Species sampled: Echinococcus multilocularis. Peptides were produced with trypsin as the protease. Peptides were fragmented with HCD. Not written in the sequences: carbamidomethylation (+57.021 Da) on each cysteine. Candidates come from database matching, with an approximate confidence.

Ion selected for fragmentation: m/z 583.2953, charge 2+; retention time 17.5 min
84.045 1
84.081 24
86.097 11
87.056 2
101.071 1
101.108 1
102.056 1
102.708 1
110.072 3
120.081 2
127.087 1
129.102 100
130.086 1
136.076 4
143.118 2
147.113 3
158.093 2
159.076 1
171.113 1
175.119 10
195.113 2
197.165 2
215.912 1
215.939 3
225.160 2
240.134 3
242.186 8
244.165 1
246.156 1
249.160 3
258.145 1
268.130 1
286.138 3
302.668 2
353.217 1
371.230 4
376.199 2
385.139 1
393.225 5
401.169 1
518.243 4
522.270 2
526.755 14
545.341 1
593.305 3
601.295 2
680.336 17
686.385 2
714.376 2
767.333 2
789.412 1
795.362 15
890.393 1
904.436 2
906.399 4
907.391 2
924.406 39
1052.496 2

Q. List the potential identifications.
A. LKEDSAEFAR
Match probability: 0.99

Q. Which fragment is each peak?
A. 84.05 Imm-E-H2O; 84.08 Imm-K-NH3; 86.10 Imm-L/I; 101.11 Imm-K; 102.06 Imm-E; 120.08 Imm-F; 158.09 y1-NH3; 159.08 int. SA; 175.12 y1; 225.16 b2-NH3; 240.13 int. KE-H2O; 242.19 b2; 246.16 y2; 258.15 int. KE; 353.22 b3-H2O; 371.23 b3; 376.20 y3-NH3; 393.23 y3; 518.24 y9-NH3++; 522.27 y4; 526.76 y9++; 593.31 y5; 680.34 y6; 795.36 y7; 906.40 y8-H2O; 924.41 y8; 1052.50 y9

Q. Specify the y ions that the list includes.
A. y1, y2, y3, y4, y5, y6, y7, y8 and y9.

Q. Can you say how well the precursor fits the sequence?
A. The computed m/z is 583.2960; the error is therefore -1.2 ppm.

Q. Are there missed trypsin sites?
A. 1, after K2.